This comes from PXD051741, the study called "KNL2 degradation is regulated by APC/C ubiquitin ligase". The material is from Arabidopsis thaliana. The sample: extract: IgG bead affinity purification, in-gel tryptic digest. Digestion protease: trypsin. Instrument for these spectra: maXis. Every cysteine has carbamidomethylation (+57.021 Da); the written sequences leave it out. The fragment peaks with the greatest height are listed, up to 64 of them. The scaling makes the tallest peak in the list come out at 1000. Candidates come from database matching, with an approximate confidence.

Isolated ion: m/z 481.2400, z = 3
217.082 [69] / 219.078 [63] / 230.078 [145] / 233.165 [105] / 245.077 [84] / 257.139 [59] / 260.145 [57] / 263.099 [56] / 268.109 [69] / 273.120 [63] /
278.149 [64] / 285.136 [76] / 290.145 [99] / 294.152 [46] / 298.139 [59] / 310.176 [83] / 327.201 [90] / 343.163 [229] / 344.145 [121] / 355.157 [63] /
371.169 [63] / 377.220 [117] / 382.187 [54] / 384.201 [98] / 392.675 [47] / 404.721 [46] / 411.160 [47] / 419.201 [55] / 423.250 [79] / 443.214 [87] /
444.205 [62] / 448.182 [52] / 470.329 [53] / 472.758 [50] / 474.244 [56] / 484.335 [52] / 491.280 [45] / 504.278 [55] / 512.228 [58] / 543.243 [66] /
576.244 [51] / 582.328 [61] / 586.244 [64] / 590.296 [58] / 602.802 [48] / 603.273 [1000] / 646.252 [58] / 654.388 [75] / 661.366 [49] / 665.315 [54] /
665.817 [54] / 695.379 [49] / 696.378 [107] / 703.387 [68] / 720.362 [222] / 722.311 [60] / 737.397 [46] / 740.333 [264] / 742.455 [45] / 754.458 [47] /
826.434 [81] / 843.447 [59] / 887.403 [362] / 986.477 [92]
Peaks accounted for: y2 at 290.145 | y5 at 603.273 | y6 at 740.333 | y7 at 887.403 | y7(2+) at 444.205 | y8 at 986.477 | b3 at 343.163 | y2-NH3 at 273.120 | y5-NH3 at 586.244 | internal NLV at 327.201 | internal FHP at 382.187 | internal VFH at 384.201
Shortlist:
1. IDNLVFHPSEDR - confident, 99%
Formula: C63H96N18O21 | Theoretical neutral mass: 1440.6997 Da | Error: -1.1 ppm | Explained intensity: 41% | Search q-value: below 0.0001 | Precursor neutral mass: 1440.698 Da